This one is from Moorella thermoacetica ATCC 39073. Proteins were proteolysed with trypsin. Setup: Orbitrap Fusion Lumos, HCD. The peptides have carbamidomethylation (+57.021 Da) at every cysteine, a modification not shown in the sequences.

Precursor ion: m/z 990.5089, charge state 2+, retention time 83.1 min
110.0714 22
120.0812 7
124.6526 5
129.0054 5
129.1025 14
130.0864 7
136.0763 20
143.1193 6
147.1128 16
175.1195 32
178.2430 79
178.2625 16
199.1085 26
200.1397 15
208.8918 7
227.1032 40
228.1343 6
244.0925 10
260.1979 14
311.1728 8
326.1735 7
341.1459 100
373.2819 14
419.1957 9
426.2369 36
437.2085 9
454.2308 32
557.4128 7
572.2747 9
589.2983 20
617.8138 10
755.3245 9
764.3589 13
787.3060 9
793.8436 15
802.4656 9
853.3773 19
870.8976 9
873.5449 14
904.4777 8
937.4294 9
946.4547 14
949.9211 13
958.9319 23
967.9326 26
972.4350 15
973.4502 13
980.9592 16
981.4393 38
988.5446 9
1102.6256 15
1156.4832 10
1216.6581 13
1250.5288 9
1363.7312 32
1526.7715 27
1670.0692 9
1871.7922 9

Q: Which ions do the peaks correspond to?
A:
mz,ion
147.1128,y1+
260.1979,y2+
373.2819,y3+
557.4128,y5+
873.5449,y8+
1102.6256,y10+
1216.6581,y11+
1363.7312,y12+
1526.7715,y13+
227.1032,b2+
341.1459,b3+
454.2308,b4+
764.3589,b6+
129.1025,y1-H2O+
130.0864,y1-NH3+
437.2085,b4-NH3+
199.1085,a2+
426.2369,a4+
200.1397,int(NI-CO)
228.1343,int(NI)
244.0925,int(EN)
120.0812,F immonium
136.0763,Y immonium

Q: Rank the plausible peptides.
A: PENIYFNNDTQSAILLK
Match probability: 99%

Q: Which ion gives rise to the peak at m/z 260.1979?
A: Ion: y2+. m/z: 260.1979. Corresponds to the last 2 residues (LK), charge 1+.

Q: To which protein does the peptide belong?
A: Copper amine oxidase-like protein (Moth_2343, Q2RG10), residues 672 to 688.

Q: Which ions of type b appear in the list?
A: b2, b3, b4 and b6.